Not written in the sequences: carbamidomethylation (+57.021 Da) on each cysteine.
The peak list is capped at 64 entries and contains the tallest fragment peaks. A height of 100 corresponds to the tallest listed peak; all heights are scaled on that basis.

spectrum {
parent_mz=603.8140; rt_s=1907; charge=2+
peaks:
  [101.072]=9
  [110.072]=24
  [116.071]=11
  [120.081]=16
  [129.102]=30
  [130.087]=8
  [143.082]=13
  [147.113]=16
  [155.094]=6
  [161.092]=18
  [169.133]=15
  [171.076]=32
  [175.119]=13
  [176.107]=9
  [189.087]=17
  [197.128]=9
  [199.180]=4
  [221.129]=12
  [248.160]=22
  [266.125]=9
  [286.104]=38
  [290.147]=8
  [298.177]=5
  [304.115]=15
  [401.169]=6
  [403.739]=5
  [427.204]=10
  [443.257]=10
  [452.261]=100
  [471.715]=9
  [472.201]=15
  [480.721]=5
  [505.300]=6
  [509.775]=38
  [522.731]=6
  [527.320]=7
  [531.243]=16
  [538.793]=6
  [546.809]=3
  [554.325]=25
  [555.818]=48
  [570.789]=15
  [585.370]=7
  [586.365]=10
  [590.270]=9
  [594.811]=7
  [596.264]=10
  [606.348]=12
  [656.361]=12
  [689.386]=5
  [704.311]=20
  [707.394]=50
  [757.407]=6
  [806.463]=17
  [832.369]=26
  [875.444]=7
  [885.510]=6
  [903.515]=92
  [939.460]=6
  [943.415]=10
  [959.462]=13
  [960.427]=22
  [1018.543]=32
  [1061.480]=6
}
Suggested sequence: STDPVTTKETK (high)
Formula: C50H87N13O21
Precursor error: -0.4 ppm
Source protein: Protein PRRC2C (PRRC2C, Q9Y520)
Location: 2149-2159
Residues whose order the peaks leave open: S1-T2, K8-E9
Fragment assignments: 452.261 -> y8^2+ | 903.515 -> y8 | 707.394 -> y6 | 286.104 -> b3-H2O | 509.775 -> y9^2+ | 1018.543 -> y9 | 171.076 -> b2-H2O | 129.102 -> y1-H2O | 248.160 -> y2 | 161.092 -> a2 | 806.463 -> y7 | 189.087 -> b2 | 147.113 -> y1 | 304.115 -> b3 | 169.133 -> int(PV-CO) | 959.462 -> b9 | 656.361 -> int(PVTTKE) | 606.348 -> y5 | 443.257 -> y8-H2O^2+ | 197.128 -> int(PV) | 130.087 -> y1-NH3 | 594.811 -> precursor-H2O^2+ | 527.320 -> int(PVTTK) | 401.169 -> b4 | 505.300 -> y4 | 885.510 -> y8-H2O | 298.177 -> int(PVT) | 403.739 -> y7^2+ | 689.386 -> y6-H2O
Probably co-isolated: FTQQNYHDR, 2+, precursor 604.78. Ions: 175.119 -> y1 | 290.147 -> y2 | 427.204 -> y3 | 590.270 -> y4 | 704.311 -> y5 | 832.369 -> y6 | 960.427 -> y7 | 1061.480 -> y8

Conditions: Origin (species): Homo sapiens. Conditions of this sample: strain: HCC1143; material: cells; extract: HLA class I bound peptides (immunoprecipitation); method: Q Exactive. Precursors were fragmented using HCD.